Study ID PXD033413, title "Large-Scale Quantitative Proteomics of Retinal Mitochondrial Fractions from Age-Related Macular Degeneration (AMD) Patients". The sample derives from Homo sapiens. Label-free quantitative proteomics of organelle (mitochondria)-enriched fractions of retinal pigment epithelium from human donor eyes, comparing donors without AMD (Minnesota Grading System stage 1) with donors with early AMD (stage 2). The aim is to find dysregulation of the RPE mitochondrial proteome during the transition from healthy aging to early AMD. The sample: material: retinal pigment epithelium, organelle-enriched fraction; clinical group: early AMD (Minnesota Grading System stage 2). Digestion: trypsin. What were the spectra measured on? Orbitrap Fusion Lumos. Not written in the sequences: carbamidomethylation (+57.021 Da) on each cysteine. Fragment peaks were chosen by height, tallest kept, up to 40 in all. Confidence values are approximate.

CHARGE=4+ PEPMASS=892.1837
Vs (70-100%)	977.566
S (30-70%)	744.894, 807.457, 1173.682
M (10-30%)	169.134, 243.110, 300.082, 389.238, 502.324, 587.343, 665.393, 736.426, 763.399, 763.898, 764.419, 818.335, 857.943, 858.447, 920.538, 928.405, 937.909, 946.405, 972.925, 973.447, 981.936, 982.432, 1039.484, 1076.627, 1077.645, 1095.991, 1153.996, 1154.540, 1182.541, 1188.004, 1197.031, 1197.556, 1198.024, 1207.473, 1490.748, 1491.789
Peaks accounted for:
389.238: y3
502.324: y4
665.393: y5
736.426: y6
807.457: y7
920.538: y8
977.566: y9
1076.627: y10
1173.682: y11
587.343: y11^2
1490.748: y14
818.335: b7
946.405: b8
1207.473: b10
981.936: b18^2
1095.991: b20^2
1197.031: b22^2
928.405: b8-H2O
937.909: b17-NH3^2
972.925: b18-H2O^2
1188.004: b22-H2O^2
982.432: b18^2+i
Possible sequences:
- ESGYMHIQCTKPDTVGSALN(+0.98)DSPVGLAAYILEK (prob. 85%)
Share of listed intensity explained: 64%
Cleavages seen: 15 of 32
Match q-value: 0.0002
From protein: Epoxide hydrolase 1 (EPHX1, P07099)
Residues: 296-328
Protein's organism: Homo sapiens
Residues whose order the peaks leave open: E1-I7, C9-T10, K11-A18, D21-S22, L31-K33